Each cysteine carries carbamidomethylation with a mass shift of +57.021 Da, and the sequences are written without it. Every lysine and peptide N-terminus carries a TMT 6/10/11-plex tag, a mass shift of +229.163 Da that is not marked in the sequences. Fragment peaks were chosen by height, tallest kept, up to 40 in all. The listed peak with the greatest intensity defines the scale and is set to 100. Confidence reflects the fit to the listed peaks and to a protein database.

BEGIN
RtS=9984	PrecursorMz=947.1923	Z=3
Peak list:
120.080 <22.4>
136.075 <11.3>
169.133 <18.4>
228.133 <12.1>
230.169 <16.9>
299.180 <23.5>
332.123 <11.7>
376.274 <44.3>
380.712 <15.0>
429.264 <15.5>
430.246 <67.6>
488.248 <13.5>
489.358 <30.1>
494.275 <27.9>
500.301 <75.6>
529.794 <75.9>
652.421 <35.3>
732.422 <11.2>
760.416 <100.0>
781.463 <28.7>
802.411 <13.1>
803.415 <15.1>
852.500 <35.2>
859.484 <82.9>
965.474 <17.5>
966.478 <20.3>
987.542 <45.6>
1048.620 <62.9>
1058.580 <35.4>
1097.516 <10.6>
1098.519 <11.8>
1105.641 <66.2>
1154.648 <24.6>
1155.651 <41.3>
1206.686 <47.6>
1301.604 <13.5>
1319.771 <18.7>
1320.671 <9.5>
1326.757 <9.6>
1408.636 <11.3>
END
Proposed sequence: AGAAPYVQAFDSLLTGPVAEYLK (99%)
Modifications: only the fixed ones | Monoisotopic mass: 2838.5573 Da | Precursor error: -0.8 ppm | Matched intensity: 66% | Bonds covered: 16 of 22 | Protein: Adenylyl cyclase-associated protein (CAP1, A0ABI8AJ08) | Measured neutral mass: 2838.555 Da | Order not shown by the fragments: A1-A3, P5-Y6, F10-D11, S12-L13, P17-V18
Fragment annotation:
mz,ion
120.080,imm(F)
136.075,imm(Y)
228.133,int(VQ)
230.169,tag ion
376.274,y1
429.264,b3
488.248,int(PYVQ)
489.358,y2
500.301,b4
652.421,y3
732.422,a6
760.416,b6
781.463,y4
852.500,y5
859.484,b7
987.542,b8
1048.620,y7
1058.580,b9
1105.641,y8
1206.686,y9
1319.771,y10
1320.671,b11

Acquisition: Source organism: Felis catus. Sample details: material: kidney cortex. Protease: trypsin. Mass spectrometer: Orbitrap Fusion Lumos.